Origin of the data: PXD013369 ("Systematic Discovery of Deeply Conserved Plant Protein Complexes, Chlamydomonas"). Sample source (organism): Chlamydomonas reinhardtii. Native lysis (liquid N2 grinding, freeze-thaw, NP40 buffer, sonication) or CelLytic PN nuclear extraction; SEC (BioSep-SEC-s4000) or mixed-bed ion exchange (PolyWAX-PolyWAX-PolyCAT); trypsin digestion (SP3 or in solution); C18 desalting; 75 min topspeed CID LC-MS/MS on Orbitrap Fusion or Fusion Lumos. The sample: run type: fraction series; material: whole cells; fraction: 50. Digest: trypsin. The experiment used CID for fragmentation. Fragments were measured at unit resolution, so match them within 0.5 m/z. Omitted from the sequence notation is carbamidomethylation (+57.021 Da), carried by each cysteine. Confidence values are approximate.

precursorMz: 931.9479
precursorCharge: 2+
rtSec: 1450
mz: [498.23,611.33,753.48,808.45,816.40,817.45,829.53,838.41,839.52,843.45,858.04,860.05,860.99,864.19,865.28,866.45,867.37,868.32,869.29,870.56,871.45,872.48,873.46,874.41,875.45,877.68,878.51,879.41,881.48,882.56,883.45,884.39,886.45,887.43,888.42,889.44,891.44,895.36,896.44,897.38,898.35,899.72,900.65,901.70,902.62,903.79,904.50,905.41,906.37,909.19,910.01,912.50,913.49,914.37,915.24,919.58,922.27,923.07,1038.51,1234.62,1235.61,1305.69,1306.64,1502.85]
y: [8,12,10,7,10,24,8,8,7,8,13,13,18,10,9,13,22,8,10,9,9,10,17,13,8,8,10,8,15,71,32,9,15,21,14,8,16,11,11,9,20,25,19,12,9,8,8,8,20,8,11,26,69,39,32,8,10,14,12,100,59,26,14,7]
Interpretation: GGDGASLAPVTGSSAHHWR
Match confidence: probable, 90%
Error: -0.4 ppm; Explained intensity: 27%; Cleavages seen: 7 of 18; Order not shown by the fragments: G1-D3, G4-A5, S6-L7, P9-V10, T11-H16, W18-R19
What each peak is: 498.23 -> y3; 1038.51 -> y9; 1234.62 -> y11; 1305.69 -> y12; 753.48 -> y14^2; 817.45 -> y16^2; 1502.85 -> b17; 919.58 -> y8-H2O; 611.33 -> b8-H2O; 923.07 -> parent-H2O^2; 1235.61 -> y11 13C; 1306.64 -> y12 13C